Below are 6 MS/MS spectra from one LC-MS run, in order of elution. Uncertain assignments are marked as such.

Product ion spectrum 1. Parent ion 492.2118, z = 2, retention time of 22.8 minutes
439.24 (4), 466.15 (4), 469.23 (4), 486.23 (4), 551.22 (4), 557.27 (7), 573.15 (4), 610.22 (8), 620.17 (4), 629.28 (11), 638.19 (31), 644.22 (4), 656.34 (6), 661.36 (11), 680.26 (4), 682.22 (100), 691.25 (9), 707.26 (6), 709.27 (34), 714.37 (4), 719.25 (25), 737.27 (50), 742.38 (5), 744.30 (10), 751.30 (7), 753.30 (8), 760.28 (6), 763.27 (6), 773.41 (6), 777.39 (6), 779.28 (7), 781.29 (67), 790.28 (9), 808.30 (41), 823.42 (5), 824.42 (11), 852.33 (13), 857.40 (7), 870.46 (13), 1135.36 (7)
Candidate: not identified

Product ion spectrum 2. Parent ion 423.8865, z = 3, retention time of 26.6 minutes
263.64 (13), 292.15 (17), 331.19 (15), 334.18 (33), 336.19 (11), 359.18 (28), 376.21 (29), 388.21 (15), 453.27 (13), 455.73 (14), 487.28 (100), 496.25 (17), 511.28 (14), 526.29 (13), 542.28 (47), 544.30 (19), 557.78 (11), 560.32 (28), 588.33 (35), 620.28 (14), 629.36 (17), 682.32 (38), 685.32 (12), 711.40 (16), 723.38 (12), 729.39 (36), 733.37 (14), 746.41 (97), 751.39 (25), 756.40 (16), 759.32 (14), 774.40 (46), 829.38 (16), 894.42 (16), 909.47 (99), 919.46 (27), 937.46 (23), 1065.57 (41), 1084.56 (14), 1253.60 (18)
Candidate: RVCKTWYKW (strong)
Precursor mass error: -8.8 ppm; Backbone bonds with an ion: 6 of 8; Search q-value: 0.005; From protein: Lysine-specific demethylase 2A (KDM2A, Q9Y2K7)
Fragment ions: 496.25 [y3], 682.32 [y4], 359.18 [b3], 487.28 [b4], 588.33 [b5], 774.40 [b6], 937.46 [b7], 1065.57 [b8], 894.42 [y6-NH3], 756.40 [b6-H2O], 919.46 [b7-H2O], 331.19 [a3], 746.41 [a6], 909.47 [a7]

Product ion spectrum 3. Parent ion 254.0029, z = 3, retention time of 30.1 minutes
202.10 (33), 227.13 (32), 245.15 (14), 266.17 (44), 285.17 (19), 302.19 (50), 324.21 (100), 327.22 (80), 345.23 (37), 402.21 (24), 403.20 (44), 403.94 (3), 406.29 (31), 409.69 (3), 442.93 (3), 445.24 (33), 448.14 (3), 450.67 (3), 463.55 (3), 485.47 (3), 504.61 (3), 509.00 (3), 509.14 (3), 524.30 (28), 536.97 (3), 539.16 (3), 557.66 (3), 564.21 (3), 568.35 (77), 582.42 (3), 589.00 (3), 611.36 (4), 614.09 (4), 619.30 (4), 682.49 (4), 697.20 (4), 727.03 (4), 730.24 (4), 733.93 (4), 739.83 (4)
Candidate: no reliable match

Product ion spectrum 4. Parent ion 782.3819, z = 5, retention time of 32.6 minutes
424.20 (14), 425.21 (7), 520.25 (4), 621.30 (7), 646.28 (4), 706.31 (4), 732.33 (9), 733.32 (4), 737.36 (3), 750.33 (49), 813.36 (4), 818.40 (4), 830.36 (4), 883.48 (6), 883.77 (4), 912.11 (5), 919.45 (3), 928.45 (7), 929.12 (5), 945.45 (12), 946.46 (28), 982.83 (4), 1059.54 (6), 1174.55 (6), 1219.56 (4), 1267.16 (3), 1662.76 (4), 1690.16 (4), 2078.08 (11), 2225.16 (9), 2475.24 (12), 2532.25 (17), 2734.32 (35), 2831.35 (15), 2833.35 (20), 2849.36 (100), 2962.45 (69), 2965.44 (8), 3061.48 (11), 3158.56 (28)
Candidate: none found

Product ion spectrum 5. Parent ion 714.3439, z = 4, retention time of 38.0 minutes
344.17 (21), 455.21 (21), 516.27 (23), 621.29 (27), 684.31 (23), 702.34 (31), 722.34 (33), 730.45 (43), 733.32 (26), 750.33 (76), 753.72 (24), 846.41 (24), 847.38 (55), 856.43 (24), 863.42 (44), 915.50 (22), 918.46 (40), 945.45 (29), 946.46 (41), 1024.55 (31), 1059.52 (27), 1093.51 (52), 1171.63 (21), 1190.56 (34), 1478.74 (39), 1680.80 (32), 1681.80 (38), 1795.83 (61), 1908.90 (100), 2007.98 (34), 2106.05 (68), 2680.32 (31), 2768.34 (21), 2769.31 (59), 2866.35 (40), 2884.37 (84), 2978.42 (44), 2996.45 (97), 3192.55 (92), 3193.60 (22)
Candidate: no peptide assigned

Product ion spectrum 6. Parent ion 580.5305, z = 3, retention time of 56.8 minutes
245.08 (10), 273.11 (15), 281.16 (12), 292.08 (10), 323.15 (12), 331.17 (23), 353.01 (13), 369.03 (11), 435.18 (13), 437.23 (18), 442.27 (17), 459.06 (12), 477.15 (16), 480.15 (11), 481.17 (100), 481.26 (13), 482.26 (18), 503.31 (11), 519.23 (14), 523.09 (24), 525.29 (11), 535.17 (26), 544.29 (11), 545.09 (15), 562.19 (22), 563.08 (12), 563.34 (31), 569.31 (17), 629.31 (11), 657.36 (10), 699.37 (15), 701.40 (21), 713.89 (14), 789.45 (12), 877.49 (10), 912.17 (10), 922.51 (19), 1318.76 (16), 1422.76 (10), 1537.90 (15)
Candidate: unidentified

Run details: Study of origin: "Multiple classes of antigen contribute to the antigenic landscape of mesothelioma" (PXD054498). Taxon: Homo sapiens. Pleural effusion cells lysed; HLA class I complexes immunoprecipitated with W6/32 on Protein A resin, eluted with 10% acetic acid, filtered through a 5 kDa cutoff; Evosep One Whisper 20 SPD, timsTOF Pro 2 DDA with iRT peptides. Sample details: material: pleural effusion cells; clinical group: epithelioid malignant pleural mesothelioma; extract: HLA class I peptides (W6/32 immunoprecipitation). Sample preparation did not include digestion with a protease. Which instrument? Bruker Daltonics timsTOF series.